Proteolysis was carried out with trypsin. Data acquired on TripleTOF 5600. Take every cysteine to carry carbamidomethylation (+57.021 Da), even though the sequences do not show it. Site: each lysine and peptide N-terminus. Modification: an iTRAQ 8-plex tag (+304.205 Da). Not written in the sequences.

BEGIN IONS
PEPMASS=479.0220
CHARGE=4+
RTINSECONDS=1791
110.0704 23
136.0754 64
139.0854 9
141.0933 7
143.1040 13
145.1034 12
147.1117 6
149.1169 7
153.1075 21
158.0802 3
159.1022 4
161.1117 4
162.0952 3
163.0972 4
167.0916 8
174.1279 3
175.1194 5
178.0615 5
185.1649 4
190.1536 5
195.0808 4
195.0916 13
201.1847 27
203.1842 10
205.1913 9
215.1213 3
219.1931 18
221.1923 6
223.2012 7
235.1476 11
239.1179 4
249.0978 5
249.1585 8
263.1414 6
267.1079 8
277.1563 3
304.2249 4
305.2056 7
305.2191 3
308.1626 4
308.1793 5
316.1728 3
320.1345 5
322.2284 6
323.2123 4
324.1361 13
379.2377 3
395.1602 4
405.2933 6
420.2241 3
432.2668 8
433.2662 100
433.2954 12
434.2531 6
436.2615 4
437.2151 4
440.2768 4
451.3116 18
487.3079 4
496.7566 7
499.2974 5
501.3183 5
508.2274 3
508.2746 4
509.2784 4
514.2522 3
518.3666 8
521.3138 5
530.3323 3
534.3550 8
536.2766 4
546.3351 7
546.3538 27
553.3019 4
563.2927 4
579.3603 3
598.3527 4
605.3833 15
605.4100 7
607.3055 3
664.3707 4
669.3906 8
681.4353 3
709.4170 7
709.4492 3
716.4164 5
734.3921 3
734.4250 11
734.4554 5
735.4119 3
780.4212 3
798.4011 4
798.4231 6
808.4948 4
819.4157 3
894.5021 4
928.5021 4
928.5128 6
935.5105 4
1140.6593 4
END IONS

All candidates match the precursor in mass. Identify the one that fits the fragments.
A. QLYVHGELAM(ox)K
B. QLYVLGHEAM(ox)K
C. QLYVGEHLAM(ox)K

B
The matched b and y ions number 8 for A, 11 for B and 8 for C.

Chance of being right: 0.99
Annotated peaks: 433.2662 = b(1) | 136.0754 = Imm-Y | 546.3538 = b(2) | 110.0704 = Imm-H | 451.3116 = y(1) | 534.3550 = y(2)-CH4SO | 518.3666 = a(2) | 669.3906 = y(3) | 709.4170 = b(3) | 496.7566 = y(6)++ | 928.5128 = y(6)-CH4SO | 798.4231 = y(4) | 437.2151 = int LGHE | 553.3019 = y(7)++ | 598.3527 = y(2) | 935.5105 = y(5) | 1140.6593 = y(8)-CH4SO | 808.4948 = b(4) | 681.4353 = a(3) | 780.4212 = y(4)-H2O